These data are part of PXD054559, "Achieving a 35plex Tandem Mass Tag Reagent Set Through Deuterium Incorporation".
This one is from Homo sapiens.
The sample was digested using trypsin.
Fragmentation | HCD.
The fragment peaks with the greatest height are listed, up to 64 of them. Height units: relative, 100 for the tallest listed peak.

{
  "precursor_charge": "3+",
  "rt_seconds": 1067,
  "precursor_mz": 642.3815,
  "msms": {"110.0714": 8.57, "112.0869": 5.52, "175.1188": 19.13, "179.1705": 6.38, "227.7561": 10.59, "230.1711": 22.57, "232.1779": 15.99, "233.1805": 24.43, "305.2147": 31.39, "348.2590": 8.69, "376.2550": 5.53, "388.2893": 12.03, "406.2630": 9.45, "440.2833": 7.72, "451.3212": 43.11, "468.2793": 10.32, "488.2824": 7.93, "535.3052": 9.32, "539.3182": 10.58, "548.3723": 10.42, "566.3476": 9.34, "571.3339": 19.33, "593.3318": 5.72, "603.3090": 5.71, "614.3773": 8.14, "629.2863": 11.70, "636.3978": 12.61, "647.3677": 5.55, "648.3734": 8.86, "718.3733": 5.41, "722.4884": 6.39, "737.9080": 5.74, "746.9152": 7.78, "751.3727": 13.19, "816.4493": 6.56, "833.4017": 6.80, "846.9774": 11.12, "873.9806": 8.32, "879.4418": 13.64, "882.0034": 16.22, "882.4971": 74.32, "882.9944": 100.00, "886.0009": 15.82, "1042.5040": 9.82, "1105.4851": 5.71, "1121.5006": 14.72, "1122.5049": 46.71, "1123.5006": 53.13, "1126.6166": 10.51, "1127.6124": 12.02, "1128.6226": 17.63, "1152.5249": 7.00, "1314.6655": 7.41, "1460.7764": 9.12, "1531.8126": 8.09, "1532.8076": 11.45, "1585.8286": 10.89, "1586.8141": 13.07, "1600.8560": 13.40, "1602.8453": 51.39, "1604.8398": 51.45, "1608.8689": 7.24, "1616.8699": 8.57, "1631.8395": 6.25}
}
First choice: (tmtpro)-TESEQYK(tmtpro)K(tmtpro)
Confidence: fairly confident
Lower-ranked matches: none close
Molecular formula: C67[13C]21H144N14[15N]6O26 | Bond coverage: 5 of 7 | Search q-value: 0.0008 | Protein's organism: Homo sapiens | Measured neutral mass: 1924.123 Da | Stretches of unproven order: S3-Q5
Fragment ions:
intact tag	305.2147
b1	406.2630
y1	451.3212
b2	535.3052
b7^2	737.9080
b5	879.4418
b6	1042.5040